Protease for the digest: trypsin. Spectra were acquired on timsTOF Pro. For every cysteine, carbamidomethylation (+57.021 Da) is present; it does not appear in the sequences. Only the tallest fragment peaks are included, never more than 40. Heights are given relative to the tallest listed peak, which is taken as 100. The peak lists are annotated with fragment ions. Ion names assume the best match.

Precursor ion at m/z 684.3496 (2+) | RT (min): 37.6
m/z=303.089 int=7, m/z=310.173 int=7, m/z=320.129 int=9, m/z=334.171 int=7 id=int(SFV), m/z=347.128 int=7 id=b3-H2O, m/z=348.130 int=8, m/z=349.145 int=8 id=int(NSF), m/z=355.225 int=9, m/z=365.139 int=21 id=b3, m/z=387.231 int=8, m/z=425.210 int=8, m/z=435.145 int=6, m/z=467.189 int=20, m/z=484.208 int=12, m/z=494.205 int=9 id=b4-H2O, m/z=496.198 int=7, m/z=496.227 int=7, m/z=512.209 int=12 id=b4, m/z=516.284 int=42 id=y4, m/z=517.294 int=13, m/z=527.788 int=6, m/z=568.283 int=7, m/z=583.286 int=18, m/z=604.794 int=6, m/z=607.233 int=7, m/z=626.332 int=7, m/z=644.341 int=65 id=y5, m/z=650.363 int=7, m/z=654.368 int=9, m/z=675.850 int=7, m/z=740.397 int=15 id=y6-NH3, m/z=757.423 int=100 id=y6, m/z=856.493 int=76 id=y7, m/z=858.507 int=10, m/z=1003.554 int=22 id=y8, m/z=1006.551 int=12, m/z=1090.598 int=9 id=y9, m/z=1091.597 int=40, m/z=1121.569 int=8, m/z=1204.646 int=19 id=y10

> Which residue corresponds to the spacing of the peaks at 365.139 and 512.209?
Spacing 147.070 -> phenylalanine (F), residue mass 147.068.

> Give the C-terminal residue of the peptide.
R (arginine).

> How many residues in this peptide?
The peptide has 11 residues.

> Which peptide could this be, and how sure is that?
YNSFVLQNLNR
P(correct): 99%

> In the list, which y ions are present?
y4, y5, y6, y7, y8, y9 and y10.

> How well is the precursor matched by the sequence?
Calculation gives m/z 684.3570, hence an error of -10.7 ppm.